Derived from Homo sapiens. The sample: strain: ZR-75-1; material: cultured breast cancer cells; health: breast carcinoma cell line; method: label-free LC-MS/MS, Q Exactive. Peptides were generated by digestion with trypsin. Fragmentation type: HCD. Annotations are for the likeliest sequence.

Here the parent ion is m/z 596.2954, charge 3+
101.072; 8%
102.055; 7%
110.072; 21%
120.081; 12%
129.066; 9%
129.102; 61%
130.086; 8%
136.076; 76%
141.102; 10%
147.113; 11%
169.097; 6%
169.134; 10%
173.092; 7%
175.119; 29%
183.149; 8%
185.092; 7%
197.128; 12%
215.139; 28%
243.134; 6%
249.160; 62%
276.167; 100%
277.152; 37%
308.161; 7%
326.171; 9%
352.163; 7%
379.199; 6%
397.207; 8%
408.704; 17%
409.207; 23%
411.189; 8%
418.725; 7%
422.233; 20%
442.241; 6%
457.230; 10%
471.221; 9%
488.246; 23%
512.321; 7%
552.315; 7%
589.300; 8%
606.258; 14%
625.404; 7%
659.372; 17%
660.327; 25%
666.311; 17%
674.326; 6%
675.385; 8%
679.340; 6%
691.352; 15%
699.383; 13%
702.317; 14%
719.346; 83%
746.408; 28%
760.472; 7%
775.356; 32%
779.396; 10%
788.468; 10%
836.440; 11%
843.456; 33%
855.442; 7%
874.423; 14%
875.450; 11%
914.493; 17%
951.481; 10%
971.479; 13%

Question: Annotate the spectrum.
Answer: imm Y at 136.076, y1 at 175.119, y2 at 276.167, b7^2+ at 408.704, int(PPVD) at 409.207, b4 at 442.241, b8^2+ at 457.230, y4-17 at 471.221, y4 at 488.246, y6 at 660.327, a6 at 691.352, b6-17 at 702.317, b6 at 719.346, y7 at 775.356, y8 at 874.423, y9 at 971.479

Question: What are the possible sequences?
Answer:
- LGDRYNPPVDATPDTR: 0.99

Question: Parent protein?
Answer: DDB1- and CUL4-associated factor 11 (DCAF11, Q8TEB1), residues 87 to 102.

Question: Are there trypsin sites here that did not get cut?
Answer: The missed-cleavage count is 1, with no cut after R4.